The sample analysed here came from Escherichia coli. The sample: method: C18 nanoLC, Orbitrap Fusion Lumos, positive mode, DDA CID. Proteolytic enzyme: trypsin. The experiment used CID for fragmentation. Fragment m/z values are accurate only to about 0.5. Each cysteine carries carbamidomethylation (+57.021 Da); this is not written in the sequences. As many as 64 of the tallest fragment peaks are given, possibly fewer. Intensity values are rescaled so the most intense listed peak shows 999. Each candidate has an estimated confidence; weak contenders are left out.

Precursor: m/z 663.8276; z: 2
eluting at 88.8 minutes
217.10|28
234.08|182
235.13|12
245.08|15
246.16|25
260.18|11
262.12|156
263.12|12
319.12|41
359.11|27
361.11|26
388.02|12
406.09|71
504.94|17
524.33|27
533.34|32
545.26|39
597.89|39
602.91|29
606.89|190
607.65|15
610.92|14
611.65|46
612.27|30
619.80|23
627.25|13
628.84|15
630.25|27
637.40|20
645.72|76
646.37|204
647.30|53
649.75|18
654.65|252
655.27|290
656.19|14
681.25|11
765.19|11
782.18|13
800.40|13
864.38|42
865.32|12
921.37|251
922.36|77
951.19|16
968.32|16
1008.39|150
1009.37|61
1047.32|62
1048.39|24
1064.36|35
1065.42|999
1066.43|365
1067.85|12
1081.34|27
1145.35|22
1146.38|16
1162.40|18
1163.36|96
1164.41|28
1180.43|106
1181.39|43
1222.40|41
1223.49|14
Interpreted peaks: 246.16 = y(2) | 359.11 = y(3) | 545.26 = y(4) | 646.37 = y(5) | 864.38 = y(6) | 921.37 = y(7) | 1008.39 = y(8) | 1065.42 = y(9) | 533.34 = y(9)^2+ | 606.89 = y(10)^2+ | 262.12 = b(2) | 319.12 = b(3) | 406.09 = b(4) | 968.32 = b(8) | 1081.34 = b(9) | 1180.43 = b(10) | 1064.36 = b(9)-17 | 1163.36 = b(10)-17 | 234.08 = a(2) | 654.65 = p-18^2+ | 647.30 = y(5) M+1 | 865.32 = y(6) M+1 | 922.36 = y(7) M+1 | 1009.37 = y(8) M+1 | 1066.43 = y(9) M+1 | 1164.41 = b(10)-17 M+1 | 1181.39 = b(10) M+1
Peptide matches: {"NFGSGW[+31.9898]TWLVK": "90%"}
PTMs: dioxidation on W6; Calculated monoisotopic mass: 1325.6404 Da; Intensity explained: 76%; Bonds covered: 10 of 10; Protein's organism: Escherichia coli; Observed mass: 1325.641 Da; Order not shown by the fragments: none